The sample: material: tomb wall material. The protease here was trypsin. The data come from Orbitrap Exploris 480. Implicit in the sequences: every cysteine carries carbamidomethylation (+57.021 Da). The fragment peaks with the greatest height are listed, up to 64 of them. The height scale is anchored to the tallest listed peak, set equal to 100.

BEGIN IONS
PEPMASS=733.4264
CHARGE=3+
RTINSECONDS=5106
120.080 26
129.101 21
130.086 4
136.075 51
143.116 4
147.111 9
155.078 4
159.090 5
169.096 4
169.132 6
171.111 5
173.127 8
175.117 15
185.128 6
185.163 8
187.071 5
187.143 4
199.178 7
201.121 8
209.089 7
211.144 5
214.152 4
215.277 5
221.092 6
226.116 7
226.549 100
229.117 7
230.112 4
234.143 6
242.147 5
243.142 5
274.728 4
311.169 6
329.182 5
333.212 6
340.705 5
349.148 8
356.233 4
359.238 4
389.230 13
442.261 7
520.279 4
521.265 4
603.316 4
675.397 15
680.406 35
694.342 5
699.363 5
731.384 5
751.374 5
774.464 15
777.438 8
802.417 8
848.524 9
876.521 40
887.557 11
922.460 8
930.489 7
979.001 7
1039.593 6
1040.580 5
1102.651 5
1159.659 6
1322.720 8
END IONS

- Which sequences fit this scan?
  RPLVVDPVYGSQLVTQLVSK
Confidence in the match: secure

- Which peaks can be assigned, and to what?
  147.111 is y1 +K, 234.143 is y2 +S, 333.212 is y3 +V, 675.397 is y6 +TQL, 774.464 is y7 +V, 887.557 is y8 +L, 1102.651 is y10 +SQ, 1159.659 is y11 +G, 1322.720 is y12 +Y, 680.406 is b6, 340.705 is b6^2, 389.230 is b7^2 +P, 876.521 is b8 +V, 1039.593 is b9 +Y, 129.101 is y1-H2O, 130.086 is y1-NH3, 175.117 is b3-H2O^2, 848.524 is a8, 311.169 is int. SQL-H2O, 329.182 is int. SQL, 442.261 is int. QLVT, 136.075 is immonium Y